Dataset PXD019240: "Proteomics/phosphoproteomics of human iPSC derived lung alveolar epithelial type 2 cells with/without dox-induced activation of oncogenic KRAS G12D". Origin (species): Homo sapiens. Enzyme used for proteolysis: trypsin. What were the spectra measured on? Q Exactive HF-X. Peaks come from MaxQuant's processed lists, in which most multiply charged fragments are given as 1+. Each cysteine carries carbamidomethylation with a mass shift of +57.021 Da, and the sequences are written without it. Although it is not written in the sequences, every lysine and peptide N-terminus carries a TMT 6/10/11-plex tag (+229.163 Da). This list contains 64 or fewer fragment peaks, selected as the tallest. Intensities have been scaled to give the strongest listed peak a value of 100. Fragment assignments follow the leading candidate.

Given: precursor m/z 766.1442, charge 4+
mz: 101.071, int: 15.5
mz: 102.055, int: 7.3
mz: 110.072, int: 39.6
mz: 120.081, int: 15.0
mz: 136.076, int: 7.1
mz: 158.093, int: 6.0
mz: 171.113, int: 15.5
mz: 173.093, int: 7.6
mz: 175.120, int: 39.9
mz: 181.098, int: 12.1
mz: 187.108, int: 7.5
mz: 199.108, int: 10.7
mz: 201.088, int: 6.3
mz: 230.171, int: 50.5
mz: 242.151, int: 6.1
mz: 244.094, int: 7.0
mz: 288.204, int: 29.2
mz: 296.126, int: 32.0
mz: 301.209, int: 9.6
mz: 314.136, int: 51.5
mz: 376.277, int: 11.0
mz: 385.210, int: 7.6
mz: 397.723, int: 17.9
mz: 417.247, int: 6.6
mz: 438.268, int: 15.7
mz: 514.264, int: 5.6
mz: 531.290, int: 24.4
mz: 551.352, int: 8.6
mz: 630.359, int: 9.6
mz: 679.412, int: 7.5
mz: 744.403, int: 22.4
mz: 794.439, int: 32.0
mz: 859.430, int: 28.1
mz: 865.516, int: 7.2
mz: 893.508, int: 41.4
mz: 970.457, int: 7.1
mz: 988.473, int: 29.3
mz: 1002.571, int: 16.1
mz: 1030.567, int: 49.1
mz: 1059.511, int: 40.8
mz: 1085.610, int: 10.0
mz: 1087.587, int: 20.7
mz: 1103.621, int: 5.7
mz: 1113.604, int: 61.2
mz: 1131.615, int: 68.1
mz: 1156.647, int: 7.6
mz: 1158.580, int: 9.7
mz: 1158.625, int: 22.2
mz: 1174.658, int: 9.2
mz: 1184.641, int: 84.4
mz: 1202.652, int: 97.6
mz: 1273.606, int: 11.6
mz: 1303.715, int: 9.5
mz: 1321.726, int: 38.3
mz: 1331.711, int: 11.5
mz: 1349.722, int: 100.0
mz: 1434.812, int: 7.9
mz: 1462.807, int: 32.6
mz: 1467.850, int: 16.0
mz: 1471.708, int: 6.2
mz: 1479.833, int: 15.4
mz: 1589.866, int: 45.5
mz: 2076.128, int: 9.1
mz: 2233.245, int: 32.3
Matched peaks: 175.120 = y1 +R | 288.204 = y2 +L | 417.247 = y3 +E | 531.290 = y4 +N | 630.359 = y5 +V | 744.403 = y6 +N | 859.430 = y7 +D | 988.473 = y8 +E | 1059.511 = y9 +A | 1158.580 = y10 +V | 1273.606 = y11 +D | 1471.708 = y13 +PT | 301.209 = b1 +A | 438.268 = b2 +H | 551.352 = b3 +I | 679.412 = b4 +Q | 794.439 = b5 +D | 397.723 = b5 2+ | 893.508 = b6 +V | 1030.567 = b7 +H | 1131.615 = b8 +T | 1202.652 = b9 +A | 1349.722 = b10 +F | 1462.807 = b11 +L | 158.093 = y1-NH3 | 514.264 = y4-NH3 | 970.457 = y8-H2O | 1113.604 = b8-H2O | 1184.641 = b9-H2O | 1331.711 = b10-H2O | 865.516 = a6 | 1002.571 = a7 | 1103.621 = a8 | 1174.658 = a9 | 1321.726 = a10 | 1434.812 = a11 | 171.113 = int VA | 173.093 = int TA | 181.098 = int PT-H2O | 199.108 = int PT | 201.088 = int AE | 242.151 = int IQ | 244.094 = int QD | 296.126 = int PTD-H2O | 314.136 = int PTD | 101.071 = immonium Q | 102.055 = immonium E | 110.072 = immonium H | 120.081 = immonium F | 230.171 = whole tag
Best hit: AHIQDVHTAFLQPTDVAEDNVNELR (confidence 0.99)
Mods: only the fixed ones
Chemical formula: C130[13C]4H210N37[15N]O44
Bonds covered: 23 of 24
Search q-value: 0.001
From protein: Zinc finger protein 462 (ZNF462, Q96JM2)
Location: 21-45
Precursor neutral mass: 3060.548 Da